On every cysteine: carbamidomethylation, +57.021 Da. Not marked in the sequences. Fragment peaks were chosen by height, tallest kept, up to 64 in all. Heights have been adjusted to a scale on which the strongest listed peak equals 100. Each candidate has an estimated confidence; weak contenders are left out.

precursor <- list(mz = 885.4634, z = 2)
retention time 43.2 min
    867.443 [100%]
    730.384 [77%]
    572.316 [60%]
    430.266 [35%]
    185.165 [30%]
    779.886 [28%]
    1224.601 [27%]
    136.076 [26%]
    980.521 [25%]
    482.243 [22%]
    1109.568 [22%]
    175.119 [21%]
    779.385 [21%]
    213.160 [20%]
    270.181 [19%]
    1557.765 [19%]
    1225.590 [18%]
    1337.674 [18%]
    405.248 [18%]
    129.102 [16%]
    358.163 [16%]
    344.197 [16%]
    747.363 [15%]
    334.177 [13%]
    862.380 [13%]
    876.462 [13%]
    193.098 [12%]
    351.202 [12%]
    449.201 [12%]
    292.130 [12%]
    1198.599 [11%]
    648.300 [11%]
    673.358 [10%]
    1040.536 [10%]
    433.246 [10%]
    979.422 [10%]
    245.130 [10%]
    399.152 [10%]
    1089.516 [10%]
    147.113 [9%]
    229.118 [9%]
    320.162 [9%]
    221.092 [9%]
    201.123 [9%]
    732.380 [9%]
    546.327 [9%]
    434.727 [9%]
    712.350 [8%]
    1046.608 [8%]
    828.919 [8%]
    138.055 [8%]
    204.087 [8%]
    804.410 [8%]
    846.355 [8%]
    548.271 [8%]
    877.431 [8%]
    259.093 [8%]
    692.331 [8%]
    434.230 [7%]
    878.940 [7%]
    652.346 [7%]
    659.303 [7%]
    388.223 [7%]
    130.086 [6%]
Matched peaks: 136.08 (immonium Y) | 175.12 (y1) | 185.17 (a2) | 193.10 (GY-CO internal) | 201.12 (LD-CO internal) | 213.16 (b2) | 221.09 (GY internal) | 229.12 (LD internal) | 270.18 (b3) | 320.16 (VGY internal) | 334.18 (GYL internal) | 358.16 (LDE internal) | 388.22 (y3) | 405.25 (a4) | 433.25 (b4) | 434.23 (y8(2+)) | 449.20 (GYLD internal) | 546.33 (b5) | 572.32 (y5) | 673.36 (y6) | 730.38 (y7) | 732.38 (b14-H2O(2+)) | 779.39 (y14(2+)) | 779.89 (y14(2+) M+1) | 828.92 (y15(2+)) | 867.44 (y8) | 876.46 (prec-H2O(2+)) | 980.52 (y9) | 1040.54 (b9) | 1109.57 (y10) | 1198.60 (b11) | 1224.60 (y11) | 1337.67 (y12) | 1557.77 (y14)
Possible peptides: {"LVGYLDEIHGTPSVNR": "secure, 99%"}
PTMs: none
Formula: C78H124N22O25
Theoretical neutral mass: 1768.9108 Da
Precursor mass error: +0.8 ppm
Backbone bonds with an ion: 13 of 15
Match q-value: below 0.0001
Stretches of unproven order: P12-S13, V14-N15

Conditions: The sample was digested using trypsin. These are HCD spectra.